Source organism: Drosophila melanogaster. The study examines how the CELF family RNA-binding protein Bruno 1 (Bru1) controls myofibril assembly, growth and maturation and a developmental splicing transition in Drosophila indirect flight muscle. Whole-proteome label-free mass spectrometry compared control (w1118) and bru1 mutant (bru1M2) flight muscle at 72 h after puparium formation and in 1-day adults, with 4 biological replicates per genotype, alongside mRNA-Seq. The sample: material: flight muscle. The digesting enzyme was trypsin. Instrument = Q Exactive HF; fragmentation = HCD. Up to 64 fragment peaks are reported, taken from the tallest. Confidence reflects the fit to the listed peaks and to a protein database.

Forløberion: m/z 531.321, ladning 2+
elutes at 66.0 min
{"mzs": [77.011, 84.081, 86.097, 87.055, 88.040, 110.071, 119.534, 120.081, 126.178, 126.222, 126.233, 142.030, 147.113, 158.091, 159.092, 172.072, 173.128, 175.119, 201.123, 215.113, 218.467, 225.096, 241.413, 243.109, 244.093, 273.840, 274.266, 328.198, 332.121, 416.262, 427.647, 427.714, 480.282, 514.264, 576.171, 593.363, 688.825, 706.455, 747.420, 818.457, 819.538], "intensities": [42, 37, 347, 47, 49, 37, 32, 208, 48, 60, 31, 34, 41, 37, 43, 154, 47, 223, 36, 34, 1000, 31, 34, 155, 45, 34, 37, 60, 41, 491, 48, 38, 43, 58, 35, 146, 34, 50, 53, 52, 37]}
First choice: NGALLLSFVK
Reliability: very high
Formula: C50H84N12O13; Monoisotopic mass: 1060.6281 Da; Share of listed intensity explained: 32%; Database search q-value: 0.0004; Protein's organism: Drosophila melanogaster; Observed mass: 1060.627 Da; Residues the ladder does not order: N1-G2, S7-V9
What each peak is: L/I immonium = 86.097, F immonium = 120.081, b3 = 243.109, b2 = 172.072, y5 = 593.363, y6 = 706.455, a1 = 87.055, y4 = 480.282, y1 = 147.113, y7 = 819.538, K-NH3 immonium = 84.081, a3 = 215.113, b3-H2O = 225.096